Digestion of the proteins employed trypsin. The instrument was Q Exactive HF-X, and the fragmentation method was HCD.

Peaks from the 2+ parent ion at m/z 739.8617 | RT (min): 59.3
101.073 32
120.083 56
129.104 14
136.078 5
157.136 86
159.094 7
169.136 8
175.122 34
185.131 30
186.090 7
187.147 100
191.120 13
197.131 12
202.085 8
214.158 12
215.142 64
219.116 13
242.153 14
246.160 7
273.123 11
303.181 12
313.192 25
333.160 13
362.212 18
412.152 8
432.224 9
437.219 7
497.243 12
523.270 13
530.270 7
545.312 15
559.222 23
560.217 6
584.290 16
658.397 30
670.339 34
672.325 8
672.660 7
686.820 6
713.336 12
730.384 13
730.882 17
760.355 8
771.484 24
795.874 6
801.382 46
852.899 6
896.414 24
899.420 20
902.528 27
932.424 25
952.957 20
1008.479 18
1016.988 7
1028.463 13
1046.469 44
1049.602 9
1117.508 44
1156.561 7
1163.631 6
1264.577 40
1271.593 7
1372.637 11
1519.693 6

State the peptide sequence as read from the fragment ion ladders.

The uncharged mass of the precursor at m/z 739.8617 (2+) is 1477.709 Da.

The y series goes from the C-terminus, and its starting value is water plus a proton (19.018):
y1 175.122: +156.104 = R
y2 246.160: +71.038 = A
y4 523.270: +277.110 = possibly N + Y
y5 670.339: +147.069 = F
y6 801.382: +131.043 = M
y7 932.424: +131.042 = M
y8 1046.469: +114.045 = N
y9 1117.508: +71.039 = A
y10 1264.577: +147.069 = F
Intact peptide (MH+) less the final y ion: 214.14 = possibly L/I + T

We read the b series from the N-terminus, starting from a proton (1.007):
b2 215.142: +214.135 = possibly L/I + T
b3 362.212: +147.070 = F

Partial sequence: <gap 214.135>FANMMF<gap 277.110>AR.

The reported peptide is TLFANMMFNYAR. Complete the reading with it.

Gap 214.135 -> TL (214.132)
Gap 277.110 -> NY (277.106)
Peptide mass: 1477.685 Da (calculated).

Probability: 99%
Peaks accounted for: 175.122 y1; 246.160 y2; 523.270 y4; 670.339 y5; 801.382 y6; 932.424 y7; 1046.469 y8; 1117.508 y9; 1264.577 y10; 215.142 b2; 362.212 b3; 197.131 b2-H2O; 530.270 b5-NH3; 187.147 a2; 186.090 internal AN; 191.120 internal FA-CO; 219.116 internal FA; 333.160 internal FAN; 120.083 imm. F; 136.078 imm. Y
Further peaks fit a co-eluting peptide: AIQLSNAFTDKEWEFFDR, charge 3, m/z 739.70; its peaks: 185.131 b2; 313.192 b3; 437.219 y3; 584.290 y4; 713.336 y5; 899.420 y6; 1028.463 y7; 1156.561 y8; 1271.593 y9; 1372.637 y10